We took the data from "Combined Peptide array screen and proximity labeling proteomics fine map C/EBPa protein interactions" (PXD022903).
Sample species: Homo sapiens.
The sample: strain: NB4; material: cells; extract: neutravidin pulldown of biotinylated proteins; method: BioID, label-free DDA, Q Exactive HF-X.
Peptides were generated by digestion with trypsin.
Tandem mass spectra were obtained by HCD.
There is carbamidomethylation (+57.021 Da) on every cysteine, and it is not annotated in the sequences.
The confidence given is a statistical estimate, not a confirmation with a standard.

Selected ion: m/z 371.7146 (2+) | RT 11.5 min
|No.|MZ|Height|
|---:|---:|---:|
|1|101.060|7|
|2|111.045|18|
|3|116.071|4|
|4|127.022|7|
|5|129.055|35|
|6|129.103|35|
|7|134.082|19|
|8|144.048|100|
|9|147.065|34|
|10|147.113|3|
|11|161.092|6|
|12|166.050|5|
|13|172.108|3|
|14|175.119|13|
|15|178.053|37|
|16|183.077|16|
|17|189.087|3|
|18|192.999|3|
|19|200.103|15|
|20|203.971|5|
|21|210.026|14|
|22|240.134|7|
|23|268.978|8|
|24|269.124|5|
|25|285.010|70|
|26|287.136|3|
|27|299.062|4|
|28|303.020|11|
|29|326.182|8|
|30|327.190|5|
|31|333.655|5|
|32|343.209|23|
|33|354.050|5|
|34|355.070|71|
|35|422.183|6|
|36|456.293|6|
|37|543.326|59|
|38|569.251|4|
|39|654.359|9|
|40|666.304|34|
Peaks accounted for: a2 172.108, y1 175.119, b2-NH3 183.077, b2 200.103, b3-H2O 269.124, b3 287.136, y3-NH3 326.182, y6-H2O++ 327.190, y3 343.209, y4 456.293, y5 543.326, y6-NH3 654.359
Proposed sequence: AQSIPAR, 0.98
PTMs: none; Formula: C31H55N11O10; Precursor mass error: +1.8 ppm; Bond coverage: 4 of 6; Taxon: Homo sapiens; Neutral mass: 741.415 Da; Order not shown by the fragments: A1-Q2, P5-A6